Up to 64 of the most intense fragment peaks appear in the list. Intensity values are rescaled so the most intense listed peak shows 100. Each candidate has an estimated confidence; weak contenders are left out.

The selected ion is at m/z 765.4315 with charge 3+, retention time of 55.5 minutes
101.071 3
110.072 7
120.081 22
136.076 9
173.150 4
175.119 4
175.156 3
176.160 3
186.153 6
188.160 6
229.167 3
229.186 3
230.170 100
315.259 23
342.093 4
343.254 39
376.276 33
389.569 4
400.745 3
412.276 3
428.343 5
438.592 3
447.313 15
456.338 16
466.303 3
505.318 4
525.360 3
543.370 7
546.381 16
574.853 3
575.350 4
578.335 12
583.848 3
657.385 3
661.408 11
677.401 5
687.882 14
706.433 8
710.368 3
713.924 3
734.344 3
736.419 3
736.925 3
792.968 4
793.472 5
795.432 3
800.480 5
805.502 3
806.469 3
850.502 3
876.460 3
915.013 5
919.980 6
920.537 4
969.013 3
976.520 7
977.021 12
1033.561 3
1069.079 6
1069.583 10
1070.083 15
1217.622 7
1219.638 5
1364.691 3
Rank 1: [TMT6plex]-LLSYVDD[Dehydrated]EAFIRDVAK[TMT6plex]
How sure: 75%
Runners-up: [TMT6plex]-LLSYVDDE[Dehydrated]AFIRDVAK[TMT6plex] (10%)
The peaks do not settle the modification site.
Fragment annotation, assuming the first:
  120.081 imm. F
  136.076 imm. Y
  230.170 intact tag
  315.259 a1
  342.093 int(DD[Dehydrated]E)
  343.254 b1
  376.276 y1
  400.745 y5-NH3 2+
  428.343 a2
  447.313 y2
  456.338 b2
  525.360 b3-H2O
  543.370 b3
  546.381 y3
  574.853 y8 2+
  575.350 y8 2+ isotope
  661.408 y4
  687.882 y10 2+
  706.433 b4
  800.480 y5-NH3
  805.502 b5
  876.460 y13 2+
  919.980 y14 2+
  920.537 b6
  976.520 y15 2+
  977.021 y15 2+ isotope
  1217.622 b9
  1364.691 b10

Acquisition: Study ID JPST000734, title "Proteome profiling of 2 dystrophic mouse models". organism=Mus musculus. The sample was digested using trypsin. Fragmentation by HCD; spectra measured on Q Exactive.